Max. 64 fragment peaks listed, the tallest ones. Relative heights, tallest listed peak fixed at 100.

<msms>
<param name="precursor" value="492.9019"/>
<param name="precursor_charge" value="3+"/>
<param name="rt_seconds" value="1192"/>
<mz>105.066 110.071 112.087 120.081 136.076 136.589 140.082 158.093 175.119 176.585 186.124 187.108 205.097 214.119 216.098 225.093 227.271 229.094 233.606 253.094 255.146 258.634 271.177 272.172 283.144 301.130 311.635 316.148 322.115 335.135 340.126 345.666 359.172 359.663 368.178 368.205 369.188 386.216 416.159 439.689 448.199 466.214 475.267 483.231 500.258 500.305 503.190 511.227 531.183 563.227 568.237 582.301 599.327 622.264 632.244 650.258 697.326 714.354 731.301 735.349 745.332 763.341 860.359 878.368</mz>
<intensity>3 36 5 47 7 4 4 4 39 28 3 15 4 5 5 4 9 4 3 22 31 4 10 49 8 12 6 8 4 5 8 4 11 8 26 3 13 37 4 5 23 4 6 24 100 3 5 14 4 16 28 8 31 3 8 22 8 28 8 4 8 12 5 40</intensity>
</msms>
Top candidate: FYHDSLDVNNPR
Probability correct: 99%
Competing matches: n/a
Elemental formula: C65H93N19O21; Theoretical neutral mass: 1475.6793 Da; Error: +3.1 ppm; Matched intensity: 77%; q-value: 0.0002; Observed mass: 1475.684 Da; Residues whose order the peaks leave open: F1-H3
Fragment ions:
m/z 500.258: y4
m/z 272.172: y2
m/z 120.081: immonium F
m/z 878.368: b7
m/z 175.119: y1
m/z 386.216: y3
m/z 110.071: immonium H
m/z 599.327: y5
m/z 255.146: y2-NH3
m/z 714.354: y6
m/z 483.231: y4-NH3
m/z 448.199: b3
m/z 650.258: b5
m/z 253.094: internal HD
m/z 563.227: b4
m/z 369.188: y3-NH3
m/z 301.130: internal YH
m/z 763.341: b6
m/z 283.144: a2
m/z 582.301: y5-NH3
m/z 340.126: internal HDS
m/z 697.326: y6-NH3
m/z 632.244: b5-H2O
m/z 316.148: internal DSL
m/z 745.332: b6-H2O
m/z 136.076: immonium Y
m/z 112.087: immonium R-NH3
m/z 860.359: b7-H2O
m/z 439.689: b7(2+)
m/z 503.190: internal YHDS
m/z 214.119: internal VN
m/z 158.093: y1-NH3
m/z 229.094: internal NN
m/z 416.159: internal YHD
m/z 735.349: a6
m/z 136.589: y2(2+)
m/z 322.115: internal HDS-H2O
m/z 622.264: a5
m/z 368.205: y3-H2O
m/z 186.124: internal VN-CO

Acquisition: The protease here was trypsin. Precursors were fragmented using HCD.